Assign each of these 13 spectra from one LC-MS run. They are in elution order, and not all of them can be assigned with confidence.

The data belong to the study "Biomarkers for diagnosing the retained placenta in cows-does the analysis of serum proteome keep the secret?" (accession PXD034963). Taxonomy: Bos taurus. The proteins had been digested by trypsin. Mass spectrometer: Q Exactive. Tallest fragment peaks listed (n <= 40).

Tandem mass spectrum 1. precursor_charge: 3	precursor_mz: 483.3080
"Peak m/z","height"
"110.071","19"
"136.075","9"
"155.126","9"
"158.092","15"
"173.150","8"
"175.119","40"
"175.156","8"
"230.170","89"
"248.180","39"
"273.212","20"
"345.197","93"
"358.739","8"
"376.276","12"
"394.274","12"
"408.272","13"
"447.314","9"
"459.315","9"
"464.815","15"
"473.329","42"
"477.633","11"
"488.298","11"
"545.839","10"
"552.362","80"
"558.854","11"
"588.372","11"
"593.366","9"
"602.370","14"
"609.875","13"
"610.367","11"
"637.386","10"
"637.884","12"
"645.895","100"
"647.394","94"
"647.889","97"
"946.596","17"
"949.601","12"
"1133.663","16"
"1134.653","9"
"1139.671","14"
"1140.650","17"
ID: (+229.16)-ETASK(+229.16)PK(+229.16)
Probability correct: 0.70
Next best: other (0.30)
Interpreted peaks:
230.170 → tag ion
376.276 → y1
459.315 → y4(2+)
473.329 → y2
477.633 → precursor-17(3+)
488.298 → b5(2+)

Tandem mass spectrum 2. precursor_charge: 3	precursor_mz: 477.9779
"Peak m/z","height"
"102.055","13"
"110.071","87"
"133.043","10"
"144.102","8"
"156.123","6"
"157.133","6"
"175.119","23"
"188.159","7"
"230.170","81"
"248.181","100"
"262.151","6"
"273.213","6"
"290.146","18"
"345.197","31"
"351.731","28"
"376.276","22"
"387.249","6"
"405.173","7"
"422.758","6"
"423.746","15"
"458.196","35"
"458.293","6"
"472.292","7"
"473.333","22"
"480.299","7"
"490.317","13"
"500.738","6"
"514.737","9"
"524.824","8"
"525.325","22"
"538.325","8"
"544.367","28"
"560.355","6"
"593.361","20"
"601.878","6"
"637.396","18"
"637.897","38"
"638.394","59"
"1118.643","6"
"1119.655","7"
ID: (+229.16)-K(+229.16)DAVSPK(+229.16)
Probability correct: 0.85
Next best: other (0.15)
Chemical formula: C56[13C]12H117N12[15N]3O17
Intensity explained: 18%
Protein: Tetranectin (CLEC3B, Q2KIS7)
Interpreted peaks:
230.170 → tag ion
351.731 → b2(2+)
376.276 → y1
387.249 → b3(2+)
480.299 → b5(2+)
560.355 → y3

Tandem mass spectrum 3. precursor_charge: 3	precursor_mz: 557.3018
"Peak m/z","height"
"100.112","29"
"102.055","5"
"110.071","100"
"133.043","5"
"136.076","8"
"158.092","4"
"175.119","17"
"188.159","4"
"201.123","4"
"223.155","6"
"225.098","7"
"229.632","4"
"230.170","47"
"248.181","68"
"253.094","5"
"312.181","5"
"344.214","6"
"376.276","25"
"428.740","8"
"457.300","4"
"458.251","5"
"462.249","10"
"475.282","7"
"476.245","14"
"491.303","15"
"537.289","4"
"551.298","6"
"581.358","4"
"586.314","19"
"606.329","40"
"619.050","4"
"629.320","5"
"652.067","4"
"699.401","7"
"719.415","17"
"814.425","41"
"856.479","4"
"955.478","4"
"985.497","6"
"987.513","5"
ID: (+229.16)-NNQIDHIDDK(+229.16)
Probability correct: 0.99
Chemical formula: C65[13C]8H118N18[15N]2O24
Intensity explained: 62%
Protein: Lumican (LUM, Q05443)
Interpreted peaks:
110.071 → immonium H
225.098 → internal-DH-28
230.170 → tag ion
253.094 → internal-DH
344.214 → b1
376.276 → y1
428.740 → y5(2+)
476.245 → b6(2+)
491.303 → y2
551.298 → precursor-18(3+)
586.314 → b3
606.329 → y3
699.401 → b4
719.415 → y4
814.425 → b5
856.479 → y5

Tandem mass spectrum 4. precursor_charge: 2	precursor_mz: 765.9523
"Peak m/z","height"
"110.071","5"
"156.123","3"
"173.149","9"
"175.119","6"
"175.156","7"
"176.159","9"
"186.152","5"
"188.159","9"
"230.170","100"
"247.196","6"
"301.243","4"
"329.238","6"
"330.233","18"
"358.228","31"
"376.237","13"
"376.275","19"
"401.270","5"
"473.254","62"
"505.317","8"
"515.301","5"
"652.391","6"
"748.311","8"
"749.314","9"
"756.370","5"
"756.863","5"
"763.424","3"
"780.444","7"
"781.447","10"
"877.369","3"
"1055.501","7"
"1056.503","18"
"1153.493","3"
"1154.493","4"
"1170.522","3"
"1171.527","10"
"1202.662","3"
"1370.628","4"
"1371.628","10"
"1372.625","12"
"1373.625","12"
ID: (+229.16)-VHNEGLPAPIVR
Probability correct: 0.60
Next best: other (0.40)
Interpreted peaks:
110.071 → immonium H
175.119 → y1
230.170 → tag ion
301.243 → a1
329.238 → b1
1202.662 → y11

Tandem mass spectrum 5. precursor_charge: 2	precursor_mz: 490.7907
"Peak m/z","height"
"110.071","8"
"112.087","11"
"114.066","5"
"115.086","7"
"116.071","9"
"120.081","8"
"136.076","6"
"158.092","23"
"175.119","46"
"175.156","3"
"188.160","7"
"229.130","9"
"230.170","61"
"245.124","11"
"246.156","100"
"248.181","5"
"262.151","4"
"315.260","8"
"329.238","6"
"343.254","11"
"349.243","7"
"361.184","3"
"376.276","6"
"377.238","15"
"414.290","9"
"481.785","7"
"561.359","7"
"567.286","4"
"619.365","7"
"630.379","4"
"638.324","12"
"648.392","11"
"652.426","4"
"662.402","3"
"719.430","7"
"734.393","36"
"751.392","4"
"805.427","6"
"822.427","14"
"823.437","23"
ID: (+229.16)-IAFSASR
Probability correct: 0.99
Chemical formula: C41[13C]4H74N11[15N]O12
Intensity explained: 46%
Protein: Complement C1q subcomponent subunit B (C1QB, Q2KIV9)
Interpreted peaks:
112.087 → immonium R-17
120.081 → immonium F
158.092 → y1-17
175.119 → y1
230.170 → tag ion
245.124 → y2-17
262.151 → y2
315.260 → a1
343.254 → b1
414.290 → b2
481.785 → precursor-18(2+)
561.359 → b3
567.286 → y5
630.379 → b4-18
638.324 → y6
648.392 → b4
719.430 → b5

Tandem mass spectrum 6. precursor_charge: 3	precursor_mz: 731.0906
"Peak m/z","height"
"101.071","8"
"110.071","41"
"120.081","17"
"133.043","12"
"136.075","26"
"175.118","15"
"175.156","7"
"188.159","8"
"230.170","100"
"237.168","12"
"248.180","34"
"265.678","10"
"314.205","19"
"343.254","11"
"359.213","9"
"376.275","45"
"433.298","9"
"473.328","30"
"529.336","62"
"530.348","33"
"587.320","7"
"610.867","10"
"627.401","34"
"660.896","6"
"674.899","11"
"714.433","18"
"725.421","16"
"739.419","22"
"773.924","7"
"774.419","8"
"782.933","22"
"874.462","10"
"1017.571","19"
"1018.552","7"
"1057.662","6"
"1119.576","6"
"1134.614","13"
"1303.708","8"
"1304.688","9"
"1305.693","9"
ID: (+229.16)-ELK(+229.16)LDYQESPPGK(+229.16)
Probability correct: 0.99
Chemical formula: C91[13C]12H166N19[15N]3O29
Intensity explained: 63%
Protein: Inter-alpha-trypsin inhibitor heavy chain H4 (ITIH4, Q3T052)
Interpreted peaks:
101.071 → immonium Q
136.075 → immonium Y
230.170 → tag ion
265.678 → y3(2+)
314.205 → y4(2+)
359.213 → b1
376.275 → y1
433.298 → y2
529.336 → b5(2+)
530.348 → y3
610.867 → b6(2+)
627.401 → y4
674.899 → b7(2+)
714.433 → y5
725.421 → precursor-17(3+)
739.419 → b8(2+)
773.924 → b9-18(2+)
774.419 → b9-17(2+)
782.933 → b9(2+)
1057.662 → b5

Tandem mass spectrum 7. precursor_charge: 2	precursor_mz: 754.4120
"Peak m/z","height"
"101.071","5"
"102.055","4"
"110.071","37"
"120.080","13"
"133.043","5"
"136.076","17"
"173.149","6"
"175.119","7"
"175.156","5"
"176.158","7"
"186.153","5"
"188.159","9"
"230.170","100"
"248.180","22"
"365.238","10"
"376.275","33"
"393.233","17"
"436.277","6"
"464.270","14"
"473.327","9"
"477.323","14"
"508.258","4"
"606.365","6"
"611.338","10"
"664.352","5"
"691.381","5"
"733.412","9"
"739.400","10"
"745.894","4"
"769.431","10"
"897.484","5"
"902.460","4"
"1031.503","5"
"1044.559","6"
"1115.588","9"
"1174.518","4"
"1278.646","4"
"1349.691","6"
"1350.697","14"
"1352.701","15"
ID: (+229.16)-YAFQYETK(+229.16)
Probability correct: 0.99
Chemical formula: C66[13C]8H108N12[15N]2O19
Intensity explained: 63%
Protein: Complement C3 (LOC528040, E1B805)
Interpreted peaks:
101.071 → immonium Q
102.055 → immonium E
120.080 → immonium F
136.076 → immonium Y
230.170 → tag ion
365.238 → a1
376.275 → y1
393.233 → b1
436.277 → a2
464.270 → b2
477.323 → y2
606.365 → y3
611.338 → b3
739.400 → b4
745.894 → precursor-17(2+)
769.431 → y4
897.484 → y5
902.460 → b5
1031.503 → b6
1044.559 → y6
1115.588 → y7

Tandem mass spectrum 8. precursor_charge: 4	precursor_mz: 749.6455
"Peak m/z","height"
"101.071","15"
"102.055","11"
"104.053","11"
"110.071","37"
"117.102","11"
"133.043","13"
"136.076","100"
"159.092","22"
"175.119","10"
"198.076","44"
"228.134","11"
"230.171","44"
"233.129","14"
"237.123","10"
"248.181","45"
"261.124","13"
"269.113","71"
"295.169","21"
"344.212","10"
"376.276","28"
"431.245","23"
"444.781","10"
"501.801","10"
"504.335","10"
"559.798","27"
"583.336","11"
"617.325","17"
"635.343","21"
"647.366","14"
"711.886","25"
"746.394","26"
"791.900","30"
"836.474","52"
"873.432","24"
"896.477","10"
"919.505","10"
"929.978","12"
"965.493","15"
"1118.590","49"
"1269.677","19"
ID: (+229.16)-K(+229.16)SVDNYQEC(+57.02)YLAMVPSHAVVAR
Probability correct: 0.99
Chemical formula: C126[13C]8H213N33[15N]2O38S2
Intensity explained: 46%
Protein: Serotransferrin (TF, A0AAA9U1B9)
Interpreted peaks:
101.071 → immonium Q
102.055 → immonium E
104.053 → immonium M
110.071 → immonium H
133.043 → immonium C(cam)
136.076 → immonium Y
175.119 → y1
230.171 → tag ion
444.781 → b4(2+)
501.801 → b5(2+)
583.336 → b6(2+)
647.366 → b7(2+)
711.886 → b8(2+)
791.900 → b9(2+)
836.474 → y8
873.432 → b10(2+)
929.978 → b11(2+)
965.493 → b12(2+)

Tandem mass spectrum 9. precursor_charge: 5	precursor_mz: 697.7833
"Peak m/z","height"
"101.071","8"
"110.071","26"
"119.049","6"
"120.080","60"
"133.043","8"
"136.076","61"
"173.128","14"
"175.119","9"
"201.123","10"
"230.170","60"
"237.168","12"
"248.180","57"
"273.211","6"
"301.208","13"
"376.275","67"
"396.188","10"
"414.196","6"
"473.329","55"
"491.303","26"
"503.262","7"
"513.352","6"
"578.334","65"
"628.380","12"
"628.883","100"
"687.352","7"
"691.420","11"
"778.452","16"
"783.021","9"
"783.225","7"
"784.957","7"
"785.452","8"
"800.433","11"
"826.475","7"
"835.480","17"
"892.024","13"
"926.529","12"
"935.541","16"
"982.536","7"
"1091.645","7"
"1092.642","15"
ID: (+229.16)-ESGPSLVK(+229.16)PSQTLSLTC(+57.02)TASGFSLSDK(+229.16)
Probability correct: 0.99
Chemical formula: C143[13C]12H257N34[15N]3O50S
Intensity explained: 64%
Interpreted peaks:
101.071 → immonium Q
120.080 → immonium F
133.043 → immonium C(cam)
173.128 → internal-SL-28
201.123 → internal-SL
230.170 → tag ion
376.275 → y1
414.196 → internal-PSQT
491.303 → y2
503.262 → b3
578.334 → y3
628.883 → b8(2+)
687.352 → b5
691.420 → y4
778.452 → y5
784.957 → b11(2+)
785.452 → b11(2+) isotope
800.433 → b6
826.475 → b12-18(2+)
835.480 → b12(2+)
892.024 → b13(2+)
926.529 → b14-18(2+)
935.541 → b14(2+)
982.536 → y7

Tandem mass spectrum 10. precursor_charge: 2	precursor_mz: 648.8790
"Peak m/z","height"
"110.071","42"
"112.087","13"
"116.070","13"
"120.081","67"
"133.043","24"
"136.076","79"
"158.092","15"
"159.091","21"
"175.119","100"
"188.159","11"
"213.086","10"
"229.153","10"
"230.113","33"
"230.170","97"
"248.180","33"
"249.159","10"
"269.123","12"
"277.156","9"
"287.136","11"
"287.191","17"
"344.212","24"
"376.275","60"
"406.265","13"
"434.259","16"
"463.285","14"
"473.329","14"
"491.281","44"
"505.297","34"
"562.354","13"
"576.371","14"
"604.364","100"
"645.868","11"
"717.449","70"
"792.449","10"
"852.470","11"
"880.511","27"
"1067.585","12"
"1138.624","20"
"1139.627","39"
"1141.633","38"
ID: (+229.16)-GFAVLYLER
Probability correct: 0.99
Chemical formula: C59[13C]4H98N13[15N]O15
Intensity explained: 57%
Protein: Complement component C8 gamma chain (C8G, A0A3Q1MRQ2)
Interpreted peaks:
112.087 → immonium R-17
120.081 → immonium F
136.076 → immonium Y
158.092 → y1-17
175.119 → y1
230.170 → tag ion
249.159 → internal-LY-28
277.156 → internal-LY
287.136 → y2-17
287.191 → b1
406.265 → a2
434.259 → b2
505.297 → b3
576.371 → a4
604.364 → b4
717.449 → b5
880.511 → b6

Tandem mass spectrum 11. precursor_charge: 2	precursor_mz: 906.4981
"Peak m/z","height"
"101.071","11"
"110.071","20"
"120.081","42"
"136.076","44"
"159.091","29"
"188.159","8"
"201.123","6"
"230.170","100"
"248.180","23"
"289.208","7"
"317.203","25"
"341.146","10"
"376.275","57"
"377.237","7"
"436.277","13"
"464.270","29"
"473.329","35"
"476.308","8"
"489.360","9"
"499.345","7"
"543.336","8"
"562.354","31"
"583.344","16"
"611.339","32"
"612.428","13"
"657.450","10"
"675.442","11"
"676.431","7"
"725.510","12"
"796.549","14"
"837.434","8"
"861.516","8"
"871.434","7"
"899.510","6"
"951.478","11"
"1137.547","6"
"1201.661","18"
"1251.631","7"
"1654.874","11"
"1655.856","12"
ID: (+229.16)-SFFPENWLWK(+229.16)
Probability correct: 0.99
Chemical formula: C85[13C]8H128N16[15N]2O19
Intensity explained: 61%
Interpreted peaks:
120.081 → immonium F
159.091 → immonium W
230.170 → tag ion
289.208 → a1
317.203 → b1
341.146 → internal-PEN
376.275 → y1
436.277 → a2
464.270 → b2
562.354 → y2
583.344 → a3
611.339 → b3
675.442 → y3
837.434 → b5
861.516 → y4
951.478 → b6
1137.547 → b7
1201.661 → y7

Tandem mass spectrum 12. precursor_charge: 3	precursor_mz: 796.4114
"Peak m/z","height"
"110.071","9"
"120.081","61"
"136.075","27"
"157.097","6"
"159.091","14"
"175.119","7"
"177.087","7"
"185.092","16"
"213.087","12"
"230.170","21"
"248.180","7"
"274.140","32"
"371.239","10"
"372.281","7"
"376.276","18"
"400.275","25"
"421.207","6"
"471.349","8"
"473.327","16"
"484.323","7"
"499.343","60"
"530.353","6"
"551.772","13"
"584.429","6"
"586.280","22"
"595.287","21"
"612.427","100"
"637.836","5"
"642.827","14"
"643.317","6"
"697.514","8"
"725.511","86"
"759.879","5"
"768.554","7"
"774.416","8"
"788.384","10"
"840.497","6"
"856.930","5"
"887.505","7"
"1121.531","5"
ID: (+229.16)-IYHGSEADSIFSGFLIFPSA
Probability correct: 0.90
Chemical formula: C110[13C]4H164N23[15N]O32
Intensity explained: 35%
Protein: Complement C1q subcomponent subunit A (C1QA, Q5E9E3)
Interpreted peaks:
110.071 → immonium H
120.081 → immonium F
136.075 → immonium Y
177.087 → y2
230.170 → tag ion
274.140 → y3
421.207 → y4
551.772 → b8(2+)
586.280 → b9-18(2+)
595.287 → b9(2+)
642.827 → b10-18(2+)
759.879 → b12-18(2+)
788.384 → b13-18(2+)
Probably mixed in: (+229.16)-VTNETLTLTFTVLQDIPVR [z=3] - y1 175.119, y3 371.239, y4 484.323, b5 774.416, y7 840.497, b6 887.505

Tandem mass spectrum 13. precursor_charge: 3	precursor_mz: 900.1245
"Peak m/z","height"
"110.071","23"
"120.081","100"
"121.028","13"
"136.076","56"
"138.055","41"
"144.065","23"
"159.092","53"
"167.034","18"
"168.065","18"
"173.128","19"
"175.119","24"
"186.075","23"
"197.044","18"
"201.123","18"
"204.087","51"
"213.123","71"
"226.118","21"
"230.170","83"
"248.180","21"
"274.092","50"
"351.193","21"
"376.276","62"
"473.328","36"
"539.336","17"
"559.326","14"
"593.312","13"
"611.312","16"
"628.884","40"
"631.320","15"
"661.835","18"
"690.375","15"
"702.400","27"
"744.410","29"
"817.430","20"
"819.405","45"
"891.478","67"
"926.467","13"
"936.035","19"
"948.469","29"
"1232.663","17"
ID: (+229.16)-AREDIFMETLSDIMDYYK(+229.16)
Probability correct: 0.99
Chemical formula: C115[13C]8H190N24[15N]2O37S2
Intensity explained: 39%
Protein: Zinc-alpha-2-glycoprotein (AZGP1, Q3ZCH5)
Interpreted peaks:
120.081 → immonium F
136.076 → immonium Y
230.170 → tag ion
351.193 → b4(2+)
376.276 → y1
539.336 → y2
611.312 → b8(2+)
661.835 → b9(2+)
702.400 → y3
817.430 → y4
819.405 → b12(2+)
948.469 → y5